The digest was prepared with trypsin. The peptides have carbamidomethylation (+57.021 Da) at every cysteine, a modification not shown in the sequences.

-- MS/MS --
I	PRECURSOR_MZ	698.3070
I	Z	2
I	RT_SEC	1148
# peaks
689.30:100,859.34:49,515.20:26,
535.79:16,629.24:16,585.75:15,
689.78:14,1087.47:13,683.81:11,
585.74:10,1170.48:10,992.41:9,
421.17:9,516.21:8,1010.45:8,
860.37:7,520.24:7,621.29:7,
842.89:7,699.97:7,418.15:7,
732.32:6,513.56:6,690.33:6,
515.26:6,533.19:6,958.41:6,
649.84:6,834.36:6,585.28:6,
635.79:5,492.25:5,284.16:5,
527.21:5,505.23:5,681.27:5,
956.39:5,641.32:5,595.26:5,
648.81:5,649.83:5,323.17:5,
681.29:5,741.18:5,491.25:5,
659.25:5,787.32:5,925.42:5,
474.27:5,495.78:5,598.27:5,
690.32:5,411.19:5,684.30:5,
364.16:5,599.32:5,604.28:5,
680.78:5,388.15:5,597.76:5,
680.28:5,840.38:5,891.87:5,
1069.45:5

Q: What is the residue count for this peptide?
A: Its length is 11 residues.

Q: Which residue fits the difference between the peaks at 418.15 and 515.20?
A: The match is proline (P): gap 97.05, residue mass 97.05.

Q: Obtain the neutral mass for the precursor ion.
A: By the relation M = (m/z − 1.00728) × 2, M is 1394.599 Da.

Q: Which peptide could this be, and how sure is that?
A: QPPDVTENPY[+79.9663]R
ID confidence: 0.90

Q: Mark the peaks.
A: 323.17 is b3; 418.15 is y2; 421.17 is b4-NH3; 515.20 is y3; 520.24 is b5-NH3; 585.74 is y9^2; 621.29 is b6-NH3; 629.24 is y4; 689.30 is prec-H2O^2; 689.78 is prec-NH3^2; 859.34 is y6; 958.41 is y7; 1170.48 is y9